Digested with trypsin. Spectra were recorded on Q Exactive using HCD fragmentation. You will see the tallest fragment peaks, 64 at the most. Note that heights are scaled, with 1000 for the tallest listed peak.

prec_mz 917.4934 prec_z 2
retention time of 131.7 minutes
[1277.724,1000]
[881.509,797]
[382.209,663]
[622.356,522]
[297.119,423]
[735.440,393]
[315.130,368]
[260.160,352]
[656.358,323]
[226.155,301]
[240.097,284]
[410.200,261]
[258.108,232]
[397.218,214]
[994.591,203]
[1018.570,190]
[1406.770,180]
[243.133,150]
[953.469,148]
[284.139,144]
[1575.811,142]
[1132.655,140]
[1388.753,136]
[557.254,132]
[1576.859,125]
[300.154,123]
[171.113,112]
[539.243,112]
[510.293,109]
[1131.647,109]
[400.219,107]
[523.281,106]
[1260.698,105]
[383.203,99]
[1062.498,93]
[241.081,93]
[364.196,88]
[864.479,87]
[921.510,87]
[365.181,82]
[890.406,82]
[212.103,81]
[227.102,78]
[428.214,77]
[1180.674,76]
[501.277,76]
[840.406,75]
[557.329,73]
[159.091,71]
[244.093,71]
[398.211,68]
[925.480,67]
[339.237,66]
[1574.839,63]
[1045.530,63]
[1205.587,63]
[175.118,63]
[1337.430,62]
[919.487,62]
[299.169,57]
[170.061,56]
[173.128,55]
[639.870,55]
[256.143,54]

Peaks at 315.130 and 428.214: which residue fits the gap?
For a gap of 113.084, the match is leucine or isoleucine (L/I), with residue mass 113.084.

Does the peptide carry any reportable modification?
Nope.

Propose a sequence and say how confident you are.
EQGIEPWLPKPEAVLQ (0.99)

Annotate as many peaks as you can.
immonium W (159.091), internal GI (171.113), internal PK (226.155), internal EP (227.102), b2-H2O (240.097), b2-NH3 (241.081), y2-NH3 (243.133), internal PW-CO (256.143), b2 (258.108), y2 (260.160), internal PW (284.139), b3-H2O (297.119), internal QGI (299.169), internal GIE (300.154), b3 (315.130), internal LPK (339.237), a4 (400.219), b4-H2O (410.200), b4 (428.214), internal PEAVL (510.293), b5-H2O (539.243), b5 (557.254), internal PKPEAV (622.356), y6 (656.358), y8-NH3 (864.479), y8 (881.509), a8 (925.480), b8 (953.469), y9 (994.591), y10 (1180.674), y11-NH3 (1260.698), y11 (1277.724), y12-H2O (1388.753), y12 (1406.770), y14 (1576.859)

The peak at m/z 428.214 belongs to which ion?
m/z 428.214, ion b4, the first 4 residues (EQGI), charge 1+.

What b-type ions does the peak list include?
b2, b3, b4, b5 and b8.